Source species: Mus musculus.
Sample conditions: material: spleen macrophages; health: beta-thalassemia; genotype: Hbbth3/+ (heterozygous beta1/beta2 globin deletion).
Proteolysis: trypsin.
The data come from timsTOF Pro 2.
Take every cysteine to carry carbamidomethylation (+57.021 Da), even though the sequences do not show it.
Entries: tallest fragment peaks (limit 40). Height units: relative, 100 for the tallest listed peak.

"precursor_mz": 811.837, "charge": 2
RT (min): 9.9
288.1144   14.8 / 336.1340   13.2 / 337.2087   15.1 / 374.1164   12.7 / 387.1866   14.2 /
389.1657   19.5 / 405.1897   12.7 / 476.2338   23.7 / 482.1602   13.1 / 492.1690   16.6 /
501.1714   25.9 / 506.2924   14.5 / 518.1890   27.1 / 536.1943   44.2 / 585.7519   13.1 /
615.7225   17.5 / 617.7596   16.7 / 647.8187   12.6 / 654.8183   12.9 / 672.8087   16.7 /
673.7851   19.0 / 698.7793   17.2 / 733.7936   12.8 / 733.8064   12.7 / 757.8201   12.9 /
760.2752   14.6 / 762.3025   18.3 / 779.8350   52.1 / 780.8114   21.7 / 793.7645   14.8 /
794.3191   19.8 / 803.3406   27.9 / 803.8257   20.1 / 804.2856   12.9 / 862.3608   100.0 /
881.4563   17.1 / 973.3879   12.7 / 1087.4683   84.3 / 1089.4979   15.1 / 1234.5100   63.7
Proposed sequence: GTTEM[Oxidation]PQPCEAEEK
Confidence in the match: fairly confident
Mods: oxidation on M5; Chemical formula: C64H103N17O28S2; Calculated mass: 1621.6600 Da; Bond coverage: 4 of 13; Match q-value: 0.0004; Protein match: Proliferation marker protein Ki-67 (Mki67, E9PVX6); Position in protein: 3093-3106; Protein's organism: Mus musculus; Observed mass: 1621.659 Da
Fragment assignments:
mz,ion
387.1866,y3-H2O
389.1657,b4
476.2338,y4
518.1890,b5-H2O
536.1943,b5
617.7596,y10²⁺
779.8350,precursor-CH4SO²⁺
862.3608,y7
973.3879,y8-NH3
1087.4683,y9
1234.5100,y10